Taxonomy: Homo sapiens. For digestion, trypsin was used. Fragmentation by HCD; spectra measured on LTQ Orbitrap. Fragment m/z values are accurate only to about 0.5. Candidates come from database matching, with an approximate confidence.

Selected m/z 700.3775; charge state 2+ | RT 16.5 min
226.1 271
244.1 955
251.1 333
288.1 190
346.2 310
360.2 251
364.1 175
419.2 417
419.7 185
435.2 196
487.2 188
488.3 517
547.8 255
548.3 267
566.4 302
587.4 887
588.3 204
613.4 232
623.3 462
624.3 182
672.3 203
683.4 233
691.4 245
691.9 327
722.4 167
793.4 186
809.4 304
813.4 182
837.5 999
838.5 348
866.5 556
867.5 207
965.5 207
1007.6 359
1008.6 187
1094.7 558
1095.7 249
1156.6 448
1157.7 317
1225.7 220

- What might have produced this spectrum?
  SSMSGLHLVKQGR (confidence 99%)

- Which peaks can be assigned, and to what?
  y7 (837.5); y5 (587.4); y10 (1094.7); y4 (488.3); y7²⁺ (419.2); y9 (1007.6); y7+i (838.5); p-H2O²⁺ (691.9); y10²⁺ (548.3); y3 (360.2); y10+i (1095.7); y11²⁺ or b12²⁺ (613.4); y11 or b12 (1225.7); y5+i (588.3); b3-H2O (288.1); y9+i (1008.6); b8 (813.4)

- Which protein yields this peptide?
  Acetyl-CoA carboxylase 1 (ACACA, Q13085), residues 77 to 89.